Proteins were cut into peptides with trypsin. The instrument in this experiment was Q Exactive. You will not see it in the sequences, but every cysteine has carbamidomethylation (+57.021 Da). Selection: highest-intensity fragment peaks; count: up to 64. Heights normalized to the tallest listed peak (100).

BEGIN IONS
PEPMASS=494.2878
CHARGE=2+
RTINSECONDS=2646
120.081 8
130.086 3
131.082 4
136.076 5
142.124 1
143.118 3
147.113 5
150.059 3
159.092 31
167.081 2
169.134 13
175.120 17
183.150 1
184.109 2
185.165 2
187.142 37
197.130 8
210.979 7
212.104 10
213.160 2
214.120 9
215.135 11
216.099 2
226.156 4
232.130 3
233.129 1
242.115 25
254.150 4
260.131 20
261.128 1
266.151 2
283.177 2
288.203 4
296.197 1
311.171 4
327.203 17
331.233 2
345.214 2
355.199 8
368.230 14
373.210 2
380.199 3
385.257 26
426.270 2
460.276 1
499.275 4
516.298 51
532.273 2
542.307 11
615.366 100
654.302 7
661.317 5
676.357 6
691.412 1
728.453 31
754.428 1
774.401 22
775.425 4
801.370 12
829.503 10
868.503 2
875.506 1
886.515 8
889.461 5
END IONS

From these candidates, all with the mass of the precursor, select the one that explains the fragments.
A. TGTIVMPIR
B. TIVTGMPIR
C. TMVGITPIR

A, namely TGTIVMPIR. For the b and y ions, the match counts are 9 for A, 6 for B and 4 for C.

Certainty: confident, 99%
Fragment annotation:
* 131.082 = a_2
* 175.120 = y_1
* 185.165 = internal IV-CO
* 213.160 = internal IV
* 232.130 = a_3
* 242.115 = b_3-H2O
* 288.203 = y_2
* 345.214 = a_4
* 355.199 = b_4-H2O
* 368.230 = y_3-NH3
* 373.210 = b_4
* 385.257 = y_3
* 499.275 = y_4-NH3
* 516.298 = y_4
* 615.366 = y_5
* 728.453 = y_6
* 829.503 = y_7
* 868.503 = y_8-H2O
* 886.515 = y_8